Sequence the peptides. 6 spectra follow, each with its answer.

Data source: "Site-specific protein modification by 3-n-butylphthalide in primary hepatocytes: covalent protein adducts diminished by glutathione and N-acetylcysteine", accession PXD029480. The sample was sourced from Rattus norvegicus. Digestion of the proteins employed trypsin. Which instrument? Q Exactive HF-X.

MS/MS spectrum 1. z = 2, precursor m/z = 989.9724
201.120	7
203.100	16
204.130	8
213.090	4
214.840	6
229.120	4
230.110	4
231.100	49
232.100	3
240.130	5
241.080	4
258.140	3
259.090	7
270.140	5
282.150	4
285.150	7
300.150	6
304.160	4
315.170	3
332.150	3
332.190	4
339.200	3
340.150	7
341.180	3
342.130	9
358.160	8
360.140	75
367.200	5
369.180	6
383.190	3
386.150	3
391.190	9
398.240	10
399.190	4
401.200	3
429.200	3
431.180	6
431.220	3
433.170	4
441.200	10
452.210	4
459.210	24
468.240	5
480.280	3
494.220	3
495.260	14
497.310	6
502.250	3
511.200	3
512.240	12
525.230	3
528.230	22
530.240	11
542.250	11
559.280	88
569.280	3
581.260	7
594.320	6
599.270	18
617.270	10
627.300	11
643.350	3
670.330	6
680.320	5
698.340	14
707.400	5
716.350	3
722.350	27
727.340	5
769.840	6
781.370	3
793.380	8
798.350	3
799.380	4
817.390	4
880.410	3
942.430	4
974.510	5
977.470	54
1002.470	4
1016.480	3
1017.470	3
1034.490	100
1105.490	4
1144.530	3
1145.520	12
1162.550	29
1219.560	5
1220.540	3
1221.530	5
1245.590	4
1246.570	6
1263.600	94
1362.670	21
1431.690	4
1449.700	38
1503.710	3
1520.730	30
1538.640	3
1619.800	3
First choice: TEEVASVTQGPSAYPASER
Probability: 99%
Not ruled out: -
Error: +1.2 ppm | Explained intensity: 76% | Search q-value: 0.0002
Peak assignments:
  304.160 y2
  391.190 y3
  559.280 y5
  722.350 y6
  793.380 y7
  880.410 y8
  977.470 y9
  1034.490 y10
  1162.550 y11
  1263.600 y12
  1362.670 y13
  1449.700 y14
  1520.730 y15
  1619.800 y16
  231.100 b2
  360.140 b3
  459.210 b4
  530.240 b5
  617.270 b6
  716.350 b7
  817.390 b8
  1002.470 b10
  542.250 y5-NH3
  1016.480 y10-H2O
  1017.470 y10-NH3
  1144.530 y11-H2O
  1145.520 y11-NH3
  1245.590 y12-H2O
  1246.570 y12-NH3
  1431.690 y14-H2O
  1503.710 y15-NH3
  213.090 b2-H2O
  342.130 b3-H2O
  441.200 b4-H2O
  512.240 b5-H2O
  599.270 b6-H2O
  698.340 b7-H2O
  799.380 b8-H2O
  203.100 a2
  332.150 a3
  502.250 a5
  229.120 internal EV
  241.080 internal EE-H2O
  259.090 internal EE
  340.150 internal EEV-H2O
  358.160 internal EEV
  429.200 internal EEVA

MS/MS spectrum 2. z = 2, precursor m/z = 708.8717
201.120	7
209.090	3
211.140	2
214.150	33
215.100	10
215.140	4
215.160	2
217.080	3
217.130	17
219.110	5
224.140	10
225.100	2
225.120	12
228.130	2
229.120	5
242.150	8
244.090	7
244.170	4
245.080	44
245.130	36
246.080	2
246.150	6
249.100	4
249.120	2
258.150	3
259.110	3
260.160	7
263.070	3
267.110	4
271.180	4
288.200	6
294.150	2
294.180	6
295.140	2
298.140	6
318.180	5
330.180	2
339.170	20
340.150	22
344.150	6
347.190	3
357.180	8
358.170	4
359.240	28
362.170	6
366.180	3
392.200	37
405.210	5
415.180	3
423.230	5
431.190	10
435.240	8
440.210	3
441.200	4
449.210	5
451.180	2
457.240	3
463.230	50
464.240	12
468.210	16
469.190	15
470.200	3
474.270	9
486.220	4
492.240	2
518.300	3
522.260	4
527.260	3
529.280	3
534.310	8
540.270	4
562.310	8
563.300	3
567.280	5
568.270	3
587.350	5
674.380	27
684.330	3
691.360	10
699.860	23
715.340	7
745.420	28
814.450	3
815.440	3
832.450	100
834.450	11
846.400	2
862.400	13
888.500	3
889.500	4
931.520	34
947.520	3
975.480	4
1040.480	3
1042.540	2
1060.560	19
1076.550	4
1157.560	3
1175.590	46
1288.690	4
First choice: QLDEVSASIDALR
Probability: 99%
Not ruled out: -
Error: +2.3 ppm | Explained intensity: 47% | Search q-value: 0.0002
Peak assignments:
  288.200 y2
  359.240 y3
  474.270 y4
  587.350 y5
  674.380 y6
  745.420 y7
  832.450 y8
  931.520 y9
  1060.560 y10
  1175.590 y11
  1288.690 y12
  242.150 b2
  357.180 b3
  486.220 b4
  271.180 y2-NH3
  457.240 y4-NH3
  814.450 y8-H2O
  1042.540 y10-H2O
  224.140 b2-H2O
  225.120 b2-NH3
  339.170 b3-H2O
  340.150 b3-NH3
  468.210 b4-H2O
  469.190 b4-NH3
  567.280 b5-H2O
  1040.480 b10-H2O
  699.860 p-H2O^2
  229.120 internal LD

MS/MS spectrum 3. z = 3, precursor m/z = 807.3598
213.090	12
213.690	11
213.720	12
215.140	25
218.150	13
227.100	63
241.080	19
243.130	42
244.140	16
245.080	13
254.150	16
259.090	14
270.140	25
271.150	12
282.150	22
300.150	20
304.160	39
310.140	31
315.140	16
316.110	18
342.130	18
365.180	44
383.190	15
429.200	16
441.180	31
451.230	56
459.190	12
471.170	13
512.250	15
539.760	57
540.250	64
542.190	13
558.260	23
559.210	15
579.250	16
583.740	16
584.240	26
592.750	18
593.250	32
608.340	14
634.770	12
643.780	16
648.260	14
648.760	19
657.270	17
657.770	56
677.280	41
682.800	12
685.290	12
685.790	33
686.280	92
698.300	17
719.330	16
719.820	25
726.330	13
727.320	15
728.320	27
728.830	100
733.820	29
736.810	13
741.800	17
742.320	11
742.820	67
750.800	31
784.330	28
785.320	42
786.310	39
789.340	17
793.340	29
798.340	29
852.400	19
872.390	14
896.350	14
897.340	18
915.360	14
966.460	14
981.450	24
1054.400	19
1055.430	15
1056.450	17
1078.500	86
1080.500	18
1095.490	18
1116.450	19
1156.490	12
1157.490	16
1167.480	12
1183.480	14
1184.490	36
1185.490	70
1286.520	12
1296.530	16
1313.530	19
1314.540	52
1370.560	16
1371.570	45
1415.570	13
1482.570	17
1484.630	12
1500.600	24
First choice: EPTMVWQEDPEPEDENLYAK
Probability: 99%
Not ruled out: -
Error: +2.1 ppm | Explained intensity: 20% | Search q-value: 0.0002
Peak assignments:
  218.150 y2
  608.340 y5
  852.400 y7
  981.450 y8
  1078.500 y9
  539.760 y9^2
  227.100 b2
  459.190 b4
  558.260 b5
  872.390 b7
  1116.450 b9
  310.140 b3-H2O
  441.180 b4-H2O
  540.250 b5-H2O
  726.330 b6-H2O
  300.150 a3

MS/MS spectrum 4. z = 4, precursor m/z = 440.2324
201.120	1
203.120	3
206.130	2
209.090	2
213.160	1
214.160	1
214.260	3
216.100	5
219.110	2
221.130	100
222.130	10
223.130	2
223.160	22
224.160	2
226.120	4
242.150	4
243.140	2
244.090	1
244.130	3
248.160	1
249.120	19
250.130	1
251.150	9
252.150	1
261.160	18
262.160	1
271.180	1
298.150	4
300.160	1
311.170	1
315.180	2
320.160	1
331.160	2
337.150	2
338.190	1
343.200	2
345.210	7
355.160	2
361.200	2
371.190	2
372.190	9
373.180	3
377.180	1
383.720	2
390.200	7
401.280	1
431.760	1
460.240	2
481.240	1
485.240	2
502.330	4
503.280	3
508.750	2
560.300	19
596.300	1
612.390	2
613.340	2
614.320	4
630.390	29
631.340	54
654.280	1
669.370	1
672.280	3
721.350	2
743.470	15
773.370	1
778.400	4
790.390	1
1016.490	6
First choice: VLSQWKPEDSKDPTK
Probability: 90%
Not ruled out: -
Error: +0.5 ppm | Explained intensity: 6% | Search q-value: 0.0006
Peak assignments:
  248.160 y2
  345.210 y3
  460.240 y4
  338.190 y6^2
  790.390 y7
  1016.490 y9
  508.750 y9^2
  773.370 y13^2
  213.160 b2
  614.320 b5
  721.350 y12-NH3^2

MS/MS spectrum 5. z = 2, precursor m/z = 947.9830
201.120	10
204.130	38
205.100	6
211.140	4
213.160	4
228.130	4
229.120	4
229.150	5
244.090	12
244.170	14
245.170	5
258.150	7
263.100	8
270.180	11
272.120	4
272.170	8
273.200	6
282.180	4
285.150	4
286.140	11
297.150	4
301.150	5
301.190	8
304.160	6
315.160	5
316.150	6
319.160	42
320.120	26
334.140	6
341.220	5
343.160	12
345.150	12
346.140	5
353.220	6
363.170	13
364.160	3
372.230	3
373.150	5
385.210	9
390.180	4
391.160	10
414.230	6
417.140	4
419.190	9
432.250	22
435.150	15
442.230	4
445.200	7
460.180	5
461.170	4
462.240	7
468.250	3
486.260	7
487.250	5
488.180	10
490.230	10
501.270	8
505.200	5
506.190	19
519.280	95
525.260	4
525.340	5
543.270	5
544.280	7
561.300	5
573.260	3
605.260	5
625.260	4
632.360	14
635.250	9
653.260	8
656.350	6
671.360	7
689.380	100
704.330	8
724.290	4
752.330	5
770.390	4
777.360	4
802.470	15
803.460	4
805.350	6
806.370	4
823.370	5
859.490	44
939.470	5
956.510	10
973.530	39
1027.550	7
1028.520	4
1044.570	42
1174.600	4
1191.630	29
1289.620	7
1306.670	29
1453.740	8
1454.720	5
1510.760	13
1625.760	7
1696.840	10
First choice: VVADGFDFANGIGISLDGK
Probability: 99%
Not ruled out: -
Error: +2.2 ppm | Explained intensity: 60% | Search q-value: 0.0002
Peak assignments:
  319.160 y3
  432.250 y4
  519.280 y5
  632.360 y6
  689.380 y7
  802.470 y8
  859.490 y9
  973.530 y10
  1044.570 y11
  1191.630 y12
  1306.670 y13
  1453.740 y14
  1510.760 y15
  1625.760 y16
  1696.840 y17
  270.180 b3
  385.210 b4
  442.230 b5
  704.330 b7
  301.150 y3-H2O
  414.230 y4-H2O
  501.270 y5-H2O
  671.360 y7-H2O
  956.510 y10-NH3
  1027.550 y11-NH3
  1174.600 y12-NH3
  1289.620 y13-NH3
  939.470 p-NH3^2
  229.120 internal LD
  286.140 internal VAD
  316.150 internal SLD
  334.140 internal DFA
  341.220 internal GIGI
  343.160 internal VADG
  390.180 internal FANG
  391.160 internal ADGF
  435.150 internal DGFD

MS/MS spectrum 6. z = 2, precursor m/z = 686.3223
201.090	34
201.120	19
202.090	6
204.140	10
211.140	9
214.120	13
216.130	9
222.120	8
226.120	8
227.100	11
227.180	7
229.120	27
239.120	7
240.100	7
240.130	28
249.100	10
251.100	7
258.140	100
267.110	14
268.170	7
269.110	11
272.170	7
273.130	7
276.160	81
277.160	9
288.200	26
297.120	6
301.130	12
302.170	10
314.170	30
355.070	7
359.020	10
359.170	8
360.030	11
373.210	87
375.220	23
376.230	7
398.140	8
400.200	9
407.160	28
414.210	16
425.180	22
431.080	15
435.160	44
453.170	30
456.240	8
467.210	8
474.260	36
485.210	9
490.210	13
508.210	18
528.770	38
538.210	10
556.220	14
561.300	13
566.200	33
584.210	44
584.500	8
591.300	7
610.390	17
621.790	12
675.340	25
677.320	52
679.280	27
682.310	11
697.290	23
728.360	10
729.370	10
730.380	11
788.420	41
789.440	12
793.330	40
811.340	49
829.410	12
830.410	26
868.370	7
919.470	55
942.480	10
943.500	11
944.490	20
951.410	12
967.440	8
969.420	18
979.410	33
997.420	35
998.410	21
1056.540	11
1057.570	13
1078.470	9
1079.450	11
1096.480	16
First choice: EGEHMINWVEK
Probability: 99%
Not ruled out: -
Error: +0.8 ppm | Explained intensity: 51% | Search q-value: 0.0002
Peak assignments:
  276.160 y2
  375.220 y3
  561.300 y4
  675.340 y5
  788.420 y6
  919.470 y7
  1056.540 y8
  528.770 y8^2
  621.790 y10^2
  453.170 b4
  584.210 b5
  697.290 b6
  811.340 b7
  997.420 b8
  1096.480 b9
  258.140 y2-H2O
  435.160 b4-H2O
  566.200 b5-H2O
  679.280 b6-H2O
  793.330 b7-H2O
  979.410 b8-H2O
  490.210 b8-H2O^2
  1078.470 b9-H2O
  1079.450 b9-NH3
  969.420 a8
  677.320 p-H2O^2
  301.130 internal NW
  359.170 internal MIN
  414.210 internal INW